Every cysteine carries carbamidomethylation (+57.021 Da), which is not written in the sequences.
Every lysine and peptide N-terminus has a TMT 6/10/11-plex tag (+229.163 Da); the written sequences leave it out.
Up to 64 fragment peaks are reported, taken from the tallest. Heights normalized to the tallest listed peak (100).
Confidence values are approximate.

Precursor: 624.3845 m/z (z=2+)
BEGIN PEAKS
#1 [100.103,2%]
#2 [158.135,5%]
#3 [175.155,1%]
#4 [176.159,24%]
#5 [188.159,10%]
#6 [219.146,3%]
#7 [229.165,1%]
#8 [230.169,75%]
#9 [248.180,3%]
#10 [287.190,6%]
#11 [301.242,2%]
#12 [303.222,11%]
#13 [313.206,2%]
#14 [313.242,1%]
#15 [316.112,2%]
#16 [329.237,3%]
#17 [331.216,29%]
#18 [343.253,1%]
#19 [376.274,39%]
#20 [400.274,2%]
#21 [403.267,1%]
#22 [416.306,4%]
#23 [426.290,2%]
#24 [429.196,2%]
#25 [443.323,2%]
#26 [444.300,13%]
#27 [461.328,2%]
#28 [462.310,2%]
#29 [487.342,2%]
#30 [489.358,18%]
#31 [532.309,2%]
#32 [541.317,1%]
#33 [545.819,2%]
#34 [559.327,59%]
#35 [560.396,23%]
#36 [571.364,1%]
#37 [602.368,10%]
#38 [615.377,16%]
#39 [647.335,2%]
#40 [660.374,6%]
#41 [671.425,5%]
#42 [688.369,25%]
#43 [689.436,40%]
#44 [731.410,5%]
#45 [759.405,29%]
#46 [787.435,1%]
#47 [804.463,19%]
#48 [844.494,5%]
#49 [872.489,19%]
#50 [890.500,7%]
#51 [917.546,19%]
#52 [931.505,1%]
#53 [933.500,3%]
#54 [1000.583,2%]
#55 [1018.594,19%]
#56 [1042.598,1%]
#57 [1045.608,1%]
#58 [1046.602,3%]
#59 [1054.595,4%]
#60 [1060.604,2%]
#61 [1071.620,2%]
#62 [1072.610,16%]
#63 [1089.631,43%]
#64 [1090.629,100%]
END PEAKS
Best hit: TLDEALK
Estimated probability: 70%
Lower-ranked matches: TLDEAIK 25%
Leucine and isoleucine cannot be told apart here.
Ions assigned (best match): [(230.17, "cleaved tag"), (303.22, "a1"), (316.11, "internal DEA"), (331.22, "b1"), (376.27, "y1"), (416.31, "a2"), (426.29, "b2-H2O"), (429.20, "internal LDEA"), (444.30, "b2"), (489.36, "y2"), (541.32, "b3-H2O"), (559.33, "b3"), (560.40, "y3"), (615.38, "p-H2O 2+"), (660.37, "a4"), (671.43, "y4-H2O"), (688.37, "b4"), (689.44, "y4"), (731.41, "a5"), (759.41, "b5"), (787.44, "y5-NH3"), (804.46, "y5"), (844.49, "a6"), (872.49, "b6"), (917.55, "y6")]

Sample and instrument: The sample was obtained from Nematostella vectensis. The study defines the extracellular matrix proteome (matrisome) of the sea anemone Nematostella vectensis and how it changes across life stages. Decellularized mesoglea from planula larvae (3 dpf), primary polyps (10 dpf) and adults was analysed in biological triplicates by TMT9plex quantitative proteomics with high pH fractionation. The sample: material: decellularized mesoglea (extracellular matrix). Digestion was done with trypsin. Instrument used: Q Exactive.